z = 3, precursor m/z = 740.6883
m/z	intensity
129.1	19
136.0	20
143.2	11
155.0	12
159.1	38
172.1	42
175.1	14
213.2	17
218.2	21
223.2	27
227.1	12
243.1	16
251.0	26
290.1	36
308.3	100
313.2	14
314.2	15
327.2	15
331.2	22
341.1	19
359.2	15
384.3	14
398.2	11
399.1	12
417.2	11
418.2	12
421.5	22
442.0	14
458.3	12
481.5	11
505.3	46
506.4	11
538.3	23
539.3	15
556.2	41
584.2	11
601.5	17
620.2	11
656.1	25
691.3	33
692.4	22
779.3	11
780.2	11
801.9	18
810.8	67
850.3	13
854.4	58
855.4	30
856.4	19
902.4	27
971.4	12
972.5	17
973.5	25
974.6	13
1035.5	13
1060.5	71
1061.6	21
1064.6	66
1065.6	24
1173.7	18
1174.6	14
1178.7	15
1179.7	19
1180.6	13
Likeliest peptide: GNADGWPDTKNPLYADAMKR - confident
Modifications: none
Molecular formula: C96H146N28O31S
Precursor mass error: +0.1 ppm
Cleavages seen: 10 of 19
Protein match: Beta-ketoadipyl CoA thiolase (MSMEG_5273, A0R2Y1)
Location: 126-145
Protein's organism: Mycolicibacterium smegmatis
Observed mass: 2219.043 Da
Fragment ions:
129.1	19	?
136.0	20	immonium Y
143.2	11	?
155.0	12	?
159.1	38	immonium W
172.1	42	b2
175.1	14	y1
213.2	17	?
218.2	21	?
223.2	27	?
227.1	12	?
243.1	16	b3
251.0	26	?
290.1	36	?
308.3	100	?
313.2	14	?
314.2	15	?
327.2	15	?
331.2	22	?
341.1	19	b4-NH3
359.2	15	?
384.3	14	?
398.2	11	b5-NH3
399.1	12	?
417.2	11	y3-NH3
418.2	12	?
421.5	22	?
442.0	14	?
458.3	12	?
481.5	11	?
505.3	46	y4
506.4	11	y4 M+1
538.3	23	?
539.3	15	?
556.2	41	?
584.2	11	b6-NH3
601.5	17	?
620.2	11	y5
656.1	25	?
691.3	33	y6
692.4	22	?
779.3	11	?
780.2	11	?
801.9	18	?
810.8	67	y14++
850.3	13	?
854.4	58	y7
855.4	30	y7 M+1
856.4	19	?
902.4	27	?
971.4	12	?
972.5	17	?
973.5	25	?
974.6	13	?
1035.5	13	?
1060.5	71	?
1061.6	21	?
1064.6	66	y9
1065.6	24	y9 M+1
1173.7	18	?
1174.6	14	?
1178.7	15	y10
1179.7	19	?
1180.6	13	?

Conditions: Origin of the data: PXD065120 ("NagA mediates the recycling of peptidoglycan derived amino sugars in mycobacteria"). The material is from Mycolicibacterium smegmatis. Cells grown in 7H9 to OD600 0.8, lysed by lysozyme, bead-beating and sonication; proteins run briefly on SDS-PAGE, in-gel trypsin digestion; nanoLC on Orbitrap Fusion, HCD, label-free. Recorded for this sample: material: whole cells; medium: Middlebrook 7H9; time: mid-exponential phase (OD600 0.8); genotype: wild type. Digestion: trypsin. Spectrometer: Orbitrap Fusion. MS2 resolution: low (0.5 m/z tolerance).